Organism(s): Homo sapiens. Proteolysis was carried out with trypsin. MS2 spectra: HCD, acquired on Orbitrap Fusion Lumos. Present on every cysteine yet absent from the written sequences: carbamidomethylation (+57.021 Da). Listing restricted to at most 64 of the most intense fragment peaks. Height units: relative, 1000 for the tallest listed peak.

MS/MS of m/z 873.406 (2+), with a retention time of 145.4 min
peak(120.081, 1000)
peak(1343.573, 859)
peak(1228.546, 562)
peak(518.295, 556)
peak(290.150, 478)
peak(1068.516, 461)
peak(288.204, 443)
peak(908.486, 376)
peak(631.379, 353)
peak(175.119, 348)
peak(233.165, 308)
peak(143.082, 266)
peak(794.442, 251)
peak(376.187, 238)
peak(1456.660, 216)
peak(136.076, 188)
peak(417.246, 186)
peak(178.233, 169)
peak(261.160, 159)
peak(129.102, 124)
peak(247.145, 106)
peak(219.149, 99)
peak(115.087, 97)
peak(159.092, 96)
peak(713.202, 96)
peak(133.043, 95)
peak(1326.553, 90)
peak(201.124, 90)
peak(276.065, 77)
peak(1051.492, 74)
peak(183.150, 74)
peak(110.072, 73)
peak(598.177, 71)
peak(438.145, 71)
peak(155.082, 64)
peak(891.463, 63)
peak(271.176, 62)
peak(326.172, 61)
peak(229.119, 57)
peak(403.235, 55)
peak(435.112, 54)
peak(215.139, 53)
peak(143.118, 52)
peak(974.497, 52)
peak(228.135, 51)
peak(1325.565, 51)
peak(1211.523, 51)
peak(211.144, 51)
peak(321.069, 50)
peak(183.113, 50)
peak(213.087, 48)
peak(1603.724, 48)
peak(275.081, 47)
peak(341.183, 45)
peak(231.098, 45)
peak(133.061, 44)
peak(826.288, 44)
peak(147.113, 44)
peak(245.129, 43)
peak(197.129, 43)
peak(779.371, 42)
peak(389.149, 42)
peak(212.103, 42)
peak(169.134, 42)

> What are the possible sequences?
[Carbamyl]-VFLDCCNYITELR - 0.90

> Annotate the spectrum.
175.119 y1 | 288.204 y2 | 417.246 y3 | 518.295 y4 | 631.379 y5 | 794.442 y6 | 908.486 y7 | 1068.516 y8 | 1228.546 y9 | 1343.573 y10 | 1456.660 y11 | 1603.724 y12 | 143.082 b1 | 290.150 b2 | 403.235 b3 | 271.176 y2-NH3 | 891.463 y7-NH3 | 1051.492 y8-NH3 | 1211.523 y9-NH3 | 1325.565 y10-H2O | 1326.553 y10-NH3 | 115.087 a1 | 197.129 int. IT-H2O | 201.124 int. LD-CO | 213.087 int. TE-H2O | 215.139 int. IT | 229.119 int. LD | 231.098 int. TE | 233.165 int. FL-CO | 261.160 int. FL | 275.081 int. CN | 276.065 int. DC | 321.069 int. CC | 376.187 int. FLD | 389.149 int. LDC | 435.112 int. CCN | 438.145 int. CNY | 598.177 int. CCNY | 120.081 F immonium | 133.043 C(cam) immonium | 136.076 Y immonium

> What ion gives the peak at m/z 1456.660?
At m/z 1456.660: y11, corresponding to the last 11 residues (LDCCNYITELR), charge 1+.